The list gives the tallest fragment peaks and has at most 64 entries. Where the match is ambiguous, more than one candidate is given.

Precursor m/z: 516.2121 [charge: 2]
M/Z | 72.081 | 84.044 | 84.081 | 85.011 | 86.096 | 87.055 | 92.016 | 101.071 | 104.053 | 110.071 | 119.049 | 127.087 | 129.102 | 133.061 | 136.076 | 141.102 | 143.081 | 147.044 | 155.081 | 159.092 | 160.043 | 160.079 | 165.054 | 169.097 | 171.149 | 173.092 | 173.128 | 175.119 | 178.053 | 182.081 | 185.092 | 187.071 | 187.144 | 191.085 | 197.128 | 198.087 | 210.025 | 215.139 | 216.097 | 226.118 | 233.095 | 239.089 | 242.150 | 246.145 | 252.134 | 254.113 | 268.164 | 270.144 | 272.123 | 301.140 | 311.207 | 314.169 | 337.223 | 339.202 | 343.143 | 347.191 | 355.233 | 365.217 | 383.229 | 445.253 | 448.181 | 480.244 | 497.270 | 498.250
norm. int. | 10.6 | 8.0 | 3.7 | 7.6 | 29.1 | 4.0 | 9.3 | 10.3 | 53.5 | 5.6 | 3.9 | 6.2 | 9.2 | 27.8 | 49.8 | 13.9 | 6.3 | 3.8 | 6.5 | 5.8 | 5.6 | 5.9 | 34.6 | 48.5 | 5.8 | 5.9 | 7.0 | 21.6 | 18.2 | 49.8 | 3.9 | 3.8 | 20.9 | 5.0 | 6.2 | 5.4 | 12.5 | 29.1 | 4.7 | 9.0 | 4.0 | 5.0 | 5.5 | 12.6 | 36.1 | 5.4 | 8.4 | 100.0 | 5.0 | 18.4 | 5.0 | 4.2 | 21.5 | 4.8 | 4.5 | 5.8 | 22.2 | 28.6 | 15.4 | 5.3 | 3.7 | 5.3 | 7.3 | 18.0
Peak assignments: immonium Q-NH3 (84.044); immonium Q (101.071); immonium M (104.053); immonium Y (136.076); y1+ (182.081); b2+ (233.095); b3-H2O+ (343.143); b4+ (448.181)
Assignment: MTQSPSSMY
Confidence: low
Alternative assignments: n/a
Measured neutral mass: 1030.410 Da

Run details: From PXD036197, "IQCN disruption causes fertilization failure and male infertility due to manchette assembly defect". Source organism: Mus musculus. Experimental condition: strain: C57BL/6J; material: testis; time: 8 weeks of age; extract: calmodulin immunoprecipitation eluate. Proteins were digested with trypsin. Data were collected on Q Exactive HF. Fragment m/z values are singly charged equivalents where a charge could be assigned, and as recorded otherwise.